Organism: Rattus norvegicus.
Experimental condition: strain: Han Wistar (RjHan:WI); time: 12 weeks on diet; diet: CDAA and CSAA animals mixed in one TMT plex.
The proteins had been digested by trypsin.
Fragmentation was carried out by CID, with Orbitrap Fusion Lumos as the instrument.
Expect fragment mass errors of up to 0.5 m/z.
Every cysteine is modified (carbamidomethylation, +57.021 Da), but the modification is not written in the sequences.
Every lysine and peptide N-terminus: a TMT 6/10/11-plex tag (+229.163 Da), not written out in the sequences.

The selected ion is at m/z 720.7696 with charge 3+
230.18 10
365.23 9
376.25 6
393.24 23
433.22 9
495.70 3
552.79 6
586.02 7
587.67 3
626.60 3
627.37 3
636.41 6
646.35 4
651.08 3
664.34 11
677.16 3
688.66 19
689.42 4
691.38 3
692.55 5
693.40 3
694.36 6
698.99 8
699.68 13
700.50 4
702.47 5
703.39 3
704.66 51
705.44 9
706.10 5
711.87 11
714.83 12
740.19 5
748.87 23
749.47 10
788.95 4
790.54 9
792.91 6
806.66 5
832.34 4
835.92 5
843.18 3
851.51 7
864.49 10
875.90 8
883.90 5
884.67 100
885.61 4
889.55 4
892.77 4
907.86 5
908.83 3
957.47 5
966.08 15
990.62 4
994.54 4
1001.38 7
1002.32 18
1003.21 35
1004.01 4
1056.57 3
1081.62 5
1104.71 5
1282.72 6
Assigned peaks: 365.23 (a1) | 376.25 (y1) | 393.24 (b1) | 433.22 (y2) | 586.02 (b9^2) | 646.35 (b4-H2O) | 664.34 (b4) | 714.83 (parent-H2O^3) | 748.87 (y10^2) | 790.54 (y3) | 835.92 (y12^2) | 864.49 (b12^2) | 884.67 (y13^2) | 889.55 (y4) | 957.47 (b7) | 990.62 (y5) | 1056.57 (b8) | 1104.71 (y6)
Ranked matches:
* YPSSPPVVNTVKGK (99%)
Molecular formula: C91[13C]12H169N20[15N]3O26; Calculated monoisotopic mass: 2159.2923 Da; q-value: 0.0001; Termini: one end was not made by the enzyme